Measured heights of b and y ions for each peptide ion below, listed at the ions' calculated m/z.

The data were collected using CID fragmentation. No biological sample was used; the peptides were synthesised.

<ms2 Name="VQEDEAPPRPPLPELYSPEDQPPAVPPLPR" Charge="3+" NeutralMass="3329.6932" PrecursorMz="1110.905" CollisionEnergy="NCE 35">
<x>357.177 375.237 385.256 472.204 472.290 482.309 511.749 536.319 560.275 579.361 601.246 658.354 665.344 672.284 678.430 706.880 749.467 750.396 769.336 778.391 831.928 846.520 866.389 888.470 916.465 943.572 952.991 959.981 1001.518 1008.507 1022.490 1071.631 1073.029 1119.543 1130.542 1186.658 1194.571 1216.596 1233.163 1243.098 1281.689 1291.624 1315.700 1327.143 1329.680 1330.216 1365.734 1376.677 1412.753 1425.203 1426.733 1473.730 1487.769 1499.785 1530.272 1552.290 1555.775 1578.798 1662.849 1668.859 1775.933 1831.922 1904.975 1918.954</x>
<RelativeIntensity>0.01 0.01 0.01 0.08 0.08 0.03 0.01 0.01 0.01 0.47 0.02 0.04 0.02 0.07 0.03 0.09 0.03 0.04 0.04 0.02 0.03 0.14 0.04 0.03 0.10 0.39 0.04 0.17 0.08 0.04 0.09 0.12 0.07 0.02 0.04 0.09 0.34 0.02 0.02 0.05 0.18 0.04 0.05 0.06 0.41 0.41 0.08 1.00 0.16 0.05 0.02 0.02 0.02 0.09 0.04 0.06 0.03 0.02 0.03 0.04 0.01 0.03 0.01 0.04</RelativeIntensity>
<label>"b3" "y7^2+" "y3" "b4" "y9^2+" "y4" "b9^2+" "y10^2+" "b10^2+" "y5" "b5" "y12^2+" "b12^2+" "b6" "y6" "y13^2+" "y7" "y14^2+" "b7" "b14^2+" "y15^2+" "y8" "b8" "y16^2+" "b16^2+" "y9" "y17^2+" "b17^2+" "y18^2+" "b18^2+" "b9" "y10" "b19^2+" "b10" "b20^2+" "y11" "b21^2+" "b11" "y22^2+" "b22^2+" "y23^2+" "b23^2+" "y12" "b24^2+" "b12" "y24^2+" "y25^2+" "b25^2+" "y13" "b26^2+" "b13" "b27^2+" "y27^2+" "y14" "b28^2+" "y28^2+" "b14" "b29^2+" "y15" "b15" "y16" "b16" "y17" "b17"</label>
</ms2>

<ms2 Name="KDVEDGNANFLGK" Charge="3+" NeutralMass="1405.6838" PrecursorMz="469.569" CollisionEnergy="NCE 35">
<x>147.113 159.113 172.102 204.134 232.647 236.624 244.129 289.668 294.137 317.218 322.648 325.187 343.198 379.669 382.208 410.719 415.188 464.287 472.209 472.240 532.754 545.744 578.330 587.267 602.286 630.796 639.802 644.289 649.367 758.332 763.410 820.431 829.369 935.458 943.412 1090.480</x>
<RelativeIntensity>0.04 0.01 0.01 0.75 0.06 0.03 0.04 0.13 0.03 0.32 0.14 0.34 0.16 0.26 0.28 0.13 1.00 0.59 0.04 0.04 0.07 0.15 1.00 0.18 0.56 0.14 0.01 0.18 0.57 0.32 0.08 0.02 0.08 0.01 0.02 0.03</RelativeIntensity>
<label>"y1" "y3^2+" "b3^2+" "y2" "y4^2+" "b4^2+" "b2" "y5^2+" "b5^2+" "y3" "b6^2+" "y6^2+" "b3" "b7^2+" "y7^2+" "y8^2+" "b8^2+" "y4" "b9^2+" "b4" "y10^2+" "b10^2+" "y5" "b5" "b11^2+" "b12^2+" "y12^2+" "b6" "y6" "b7" "y7" "y8" "b8" "y9" "b9" "b10"</label>
</ms2>

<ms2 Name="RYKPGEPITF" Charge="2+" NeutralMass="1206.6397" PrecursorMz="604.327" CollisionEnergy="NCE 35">
<x>267.134 301.674 320.172 366.195 380.218 414.722 444.745 448.267 471.264 477.271 521.788 545.319 663.335 731.383 760.388 828.436 888.483 941.520 1042.568 1051.546</x>
<RelativeIntensity>0.21 0.01 0.06 0.09 0.02 0.11 0.01 0.44 1.00 0.36 0.74 0.02 0.01 0.83 0.27 0.02 0.02 0.24 0.01 0.02</RelativeIntensity>
<label>"y2" "b5^2+" "b2" "b6^2+" "y3" "b7^2+" "y8^2+" "b3" "b8^2+" "y4" "b9^2+" "b4" "y6" "b6" "y7" "b7" "y8" "b8" "b9" "y9"</label>
</ms2>

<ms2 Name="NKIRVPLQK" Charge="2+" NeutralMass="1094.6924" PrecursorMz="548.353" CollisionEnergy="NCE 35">
<x>243.145 243.158 275.171 292.692 306.203 354.729 356.229 370.742 388.255 411.271 427.285 475.301 485.308 491.332 512.330 584.377 611.399 708.452 740.478 821.536 853.562 949.594 981.657</x>
<RelativeIntensity>0.25 0.25 0.13 0.03 0.01 0.05 0.22 0.06 0.07 0.16 0.06 0.99 0.73 0.29 0.56 0.26 0.70 0.12 0.62 0.84 1.00 0.86 0.01</RelativeIntensity>
<label>"b2" "y4^2+" "y2" "y5^2+" "b5^2+" "b6^2+" "b3" "y6^2+" "y3" "b7^2+" "y7^2+" "b8^2+" "y4" "y8^2+" "b4" "y5" "b5" "b6" "y6" "b7" "y7" "b8" "y8"</label>
</ms2>

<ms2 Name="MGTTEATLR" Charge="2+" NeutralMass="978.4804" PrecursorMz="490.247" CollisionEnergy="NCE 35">
<x>175.119 189.069 230.648 288.203 290.117 295.169 389.251 391.165 424.727 460.288 520.207 589.330 591.244 690.378 692.292 791.426 805.376 848.447</x>
<RelativeIntensity>0.15 0.21 0.01 0.20 0.34 0.01 0.52 0.13 0.05 1.00 0.28 0.74 0.11 0.85 0.08 0.83 0.08 0.78</RelativeIntensity>
<label>"y1" "b2" "y4^2+" "y2" "b3" "y5^2+" "y3" "b4" "y8^2+" "y4" "b5" "y5" "b6" "y6" "b7" "y7" "b8" "y8"</label>
</ms2>

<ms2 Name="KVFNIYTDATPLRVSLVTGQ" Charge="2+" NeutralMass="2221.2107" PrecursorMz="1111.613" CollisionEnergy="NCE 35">
<x>375.239 404.214 489.282 517.298 535.322 577.298 602.366 604.330 621.364 682.366 703.398 729.402 760.417 765.429 809.951 853.467 859.500 866.477 867.475 910.009 924.497 959.543 972.584 981.504 998.031 1010.067 1038.578 1047.565 1052.541 1069.636 1153.589 1170.684 1241.721 1250.642 1356.748 1363.726 1457.796 1519.827 1618.895 1620.859 1705.927 1733.943 1819.011 1847.986 1918.080 1995.055</x>
<RelativeIntensity>0.04 0.02 0.02 0.02 0.01 0.01 0.13 0.02 0.02 0.01 0.03 0.01 0.03 0.16 0.02 0.04 0.13 0.13 0.04 0.15 0.03 0.91 0.04 0.47 0.02 0.40 0.46 0.12 0.20 1.00 0.37 0.32 0.73 0.02 0.29 0.04 0.41 0.09 0.11 0.60 0.05 0.10 0.07 0.08 0.04 0.06</RelativeIntensity>
<label>"b3" "y4" "b4" "y5" "y10^2+" "b10^2+" "b5" "y6" "y12^2+" "b12^2+" "y7" "y14^2+" "b13^2+" "b6" "b14^2+" "b15^2+" "y8" "b7" "y16^2+" "b16^2+" "y17^2+" "b17^2+" "y9" "b8" "y18^2+" "b18^2+" "b19^2+" "y19^2+" "b9" "y10" "b10" "y11" "y12" "b11" "y13" "b12" "y14" "b13" "b14" "y15" "b15" "y16" "b16" "y17" "b17" "y18"</label>
</ms2>

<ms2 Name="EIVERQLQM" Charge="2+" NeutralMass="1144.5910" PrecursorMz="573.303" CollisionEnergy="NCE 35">
<x>243.134 278.117 314.177 338.184 342.202 378.206 391.201 402.705 434.748 452.239 471.245 498.777 508.781 519.260 627.346 675.361 755.405 804.403 868.489 903.472 996.547 1016.556</x>
<RelativeIntensity>0.08 0.19 0.01 0.01 0.03 0.08 0.05 0.02 0.13 0.13 0.04 1.00 0.05 0.05 0.05 0.12 0.07 0.15 0.36 0.17 0.10 0.01</RelativeIntensity>
<label>"b2" "y2" "b5^2+" "y5^2+" "b3" "b6^2+" "y3" "y6^2+" "b7^2+" "y7^2+" "b4" "b8^2+" "y8^2+" "y4" "b5" "y5" "b6" "y6" "b7" "y7" "b8" "y8"</label>
</ms2>

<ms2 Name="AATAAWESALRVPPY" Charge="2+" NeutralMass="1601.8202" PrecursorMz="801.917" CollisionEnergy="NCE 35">
<x>244.129 279.134 315.166 376.187 386.203 408.242 475.255 516.280 564.793 572.283 609.319 614.328 631.356 644.838 662.854 680.356 701.325 711.380 744.440 766.399 788.357 815.477 859.394 902.509 972.479 1031.552 1128.580 1217.631 1227.648 1288.668 1324.701 1359.706 1421.754 1460.753 1531.790</x>
<RelativeIntensity>0.01 0.09 0.01 0.57 0.01 0.01 0.20 0.01 0.02 0.01 0.01 0.01 0.11 0.01 0.06 0.01 0.02 0.04 0.03 0.01 0.01 0.02 0.02 0.03 0.06 0.02 0.36 0.02 1.00 0.01 0.01 0.01 0.01 0.01 0.01</RelativeIntensity>
<label>"b3" "y2" "b4" "y3" "b5" "y7^2+" "y4" "y9^2+" "b11^2+" "b6" "y10^2+" "b12^2+" "y5" "y11^2+" "b13^2+" "y12^2+" "b7" "b14^2+" "y6" "y14^2+" "b8" "y7" "b9" "y8" "b10" "y9" "b11" "y10" "b12" "y11" "b13" "y12" "b14" "y13" "y14"</label>
</ms2>

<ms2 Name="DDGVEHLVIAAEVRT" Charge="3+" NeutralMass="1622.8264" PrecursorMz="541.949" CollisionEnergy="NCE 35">
<x>231.061 252.642 276.167 288.083 288.161 323.680 327.130 375.235 380.222 383.672 387.151 429.756 433.206 486.298 489.748 504.278 516.194 525.267 554.827 560.785 575.315 619.349 625.307 646.352 653.253 668.883 674.841 697.394 752.891 754.907 759.436 766.337 858.504 865.405 971.588 978.489 1049.526 1120.563 1249.606</x>
<RelativeIntensity>0.02 0.01 0.05 0.05 0.05 0.10 0.01 0.21 0.21 0.01 0.03 0.01 0.21 0.05 0.34 0.39 0.07 0.40 0.01 0.34 0.44 0.10 0.17 0.30 0.01 0.01 0.09 0.15 1.00 0.03 0.16 0.03 0.01 0.23 0.01 0.11 0.04 0.01 0.01</RelativeIntensity>
<label>"b2" "y4^2+" "y2" "b3" "y5^2+" "y6^2+" "b6^2+" "y3" "y7^2+" "b7^2+" "b4" "y8^2+" "b8^2+" "y9^2+" "b9^2+" "y4" "b5" "b10^2+" "y10^2+" "b11^2+" "y5" "y11^2+" "b12^2+" "y6" "b6" "y12^2+" "b13^2+" "y13^2+" "b14^2+" "y14^2+" "y7" "b7" "y8" "b8" "y9" "b9" "b10" "b11" "b12"</label>
</ms2>

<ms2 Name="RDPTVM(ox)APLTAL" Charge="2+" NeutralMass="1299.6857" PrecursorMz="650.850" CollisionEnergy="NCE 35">
<x>203.139 272.135 304.187 358.673 369.188 394.192 417.271 442.718 470.236 499.260 514.324 549.784 569.304 585.303 585.361 716.340 732.396 787.377 831.464 884.429 932.512 997.514 1029.565 1098.561 1169.598</x>
<RelativeIntensity>0.03 0.02 0.07 0.01 0.01 0.01 0.01 0.03 0.03 0.04 0.28 0.51 0.20 1.00 1.00 0.15 0.15 0.32 0.02 0.01 0.01 0.25 0.03 0.13 0.01</RelativeIntensity>
<label>"y2" "b2" "y3" "b6^2+" "b3" "b7^2+" "y4" "b8^2+" "b4" "b9^2+" "y5" "b10^2+" "b5" "b11^2+" "y6" "b6" "y7" "b7" "y8" "b8" "y9" "b9" "y10" "b10" "b11"</label>
</ms2>

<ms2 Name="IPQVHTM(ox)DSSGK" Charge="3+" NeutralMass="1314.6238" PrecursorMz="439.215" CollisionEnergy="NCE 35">
<x>147.113 204.134 211.144 288.169 291.166 338.692 339.203 371.158 378.198 412.210 469.724 489.221 493.225 513.240 553.251 556.756 575.330 585.266 601.777 640.261 741.308 823.413 878.367 938.440 977.436</x>
<RelativeIntensity>0.01 0.01 0.02 0.01 0.01 0.01 0.01 0.03 0.02 0.04 0.02 0.02 0.01 0.01 0.13 0.01 0.01 0.01 1.00 0.01 0.01 0.01 0.01 0.01 0.01</RelativeIntensity>
<label>"y1" "y2" "b2" "b5^2+" "y3" "b6^2+" "b3" "y7^2+" "y4" "b7^2+" "b8^2+" "y9^2+" "y5" "b9^2+" "y10^2+" "b10^2+" "b5" "b11^2+" "y11^2+" "y6" "y7" "b7" "y8" "b8" "y9"</label>
</ms2>

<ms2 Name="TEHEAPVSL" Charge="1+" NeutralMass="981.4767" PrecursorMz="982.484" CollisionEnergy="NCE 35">
<x>318.202 368.156 415.255 486.292 497.199 568.236 615.335 665.289 752.394 764.357 851.389 881.436</x>
<RelativeIntensity>0.01 0.05 0.06 0.09 0.20 1.00 0.01 0.04 0.24 0.33 0.29 0.01</RelativeIntensity>
<label>"y3" "b3" "y4" "y5" "b4" "b5" "y6" "b6" "y7" "b7" "b8" "y8"</label>
</ms2>

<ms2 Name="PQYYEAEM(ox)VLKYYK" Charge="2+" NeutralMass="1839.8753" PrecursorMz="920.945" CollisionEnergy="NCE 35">
<x>310.176 389.182 473.239 545.286 552.245 601.334 645.326 681.288 684.829 714.419 726.858 752.325 766.361 808.389 813.487 847.892 872.419 881.368 960.522 1028.403 1089.565 1127.471 1160.602 1240.555 1289.645 1368.650 1452.708 1531.714 1615.771 1694.777</x>
<RelativeIntensity>0.23 0.46 0.71 0.05 0.20 0.62 0.12 0.43 0.12 0.43 0.06 0.43 0.88 0.97 0.32 0.25 0.43 0.69 0.39 0.22 0.32 0.45 0.85 1.00 0.53 0.48 0.55 0.31 0.61 0.15</RelativeIntensity>
<label>"y2" "b3" "y3" "y8^2+" "b4" "y4" "y10^2+" "b5" "b11^2+" "y5" "y11^2+" "b6" "b12^2+" "y12^2+" "y6" "b13^2+" "y13^2+" "b7" "y7" "b8" "y8" "b9" "y9" "b10" "y10" "b11" "y11" "b12" "y12" "b13"</label>
</ms2>

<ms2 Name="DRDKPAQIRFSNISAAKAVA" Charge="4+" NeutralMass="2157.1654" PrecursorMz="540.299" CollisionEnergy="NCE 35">
<x>172.424 189.123 194.085 204.775 228.454 230.150 258.132 260.160 265.668 271.140 272.135 306.659 309.184 342.177 365.727 387.162 388.255 406.206 412.235 422.748 438.902 459.293 466.264 476.916 492.616 515.257 516.295 530.330 539.798 540.799 543.622 548.646 567.301 590.980 591.344 614.333 617.362 629.686 633.678 657.357 657.849 674.391 681.720 683.347 690.380 714.871 730.446 738.420 771.413 773.939 811.406 814.929 822.465 844.489 850.447 885.966 886.513 924.490 931.521 944.026 1022.077 1078.589 1080.591 1314.691</x>
<RelativeIntensity>0.01 0.02 0.01 0.01 0.01 0.01 0.01 0.01 0.01 0.02 0.01 0.01 0.02 0.05 0.01 0.03 0.03 0.01 0.01 0.02 0.04 0.13 0.04 0.31 0.02 0.47 0.07 0.23 0.01 0.01 0.03 0.01 0.08 0.06 0.19 0.04 0.28 0.03 0.06 0.24 0.24 0.05 0.03 0.03 0.14 1.00 0.04 0.04 0.28 0.02 0.01 0.05 0.01 0.01 0.10 0.24 0.24 0.01 0.01 0.01 0.01 0.01 0.01 0.01</RelativeIntensity>
<label>"b4^3+" "y2" "b3^2+" "b5^3+" "b6^3+" "y5^2+" "b4^2+" "y3" "y6^2+" "b7^3+" "b2" "b5^2+" "y7^2+" "b6^2+" "y8^2+" "b3" "y4" "b7^2+" "y12^3+" "y9^2+" "b11^3+" "y5" "y10^2+" "b12^3+" "y14^3+" "b4" "y15^3+" "y6" "y11^2+" "b9^2+" "b14^3+" "y16^3+" "b15^3+" "b16^3+" "y17^3+" "b10^2+" "y7" "y18^3+" "b17^3+" "b18^3+" "b11^2+" "y13^2+" "y19^3+" "b6" "b19^3+" "b12^2+" "y8" "y14^2+" "b13^2+" "y15^2+" "b7" "b14^2+" "y16^2+" "y9" "b15^2+" "b16^2+" "y17^2+" "b8" "y10" "y18^2+" "y19^2+" "y11" "b9" "b11"</label>
</ms2>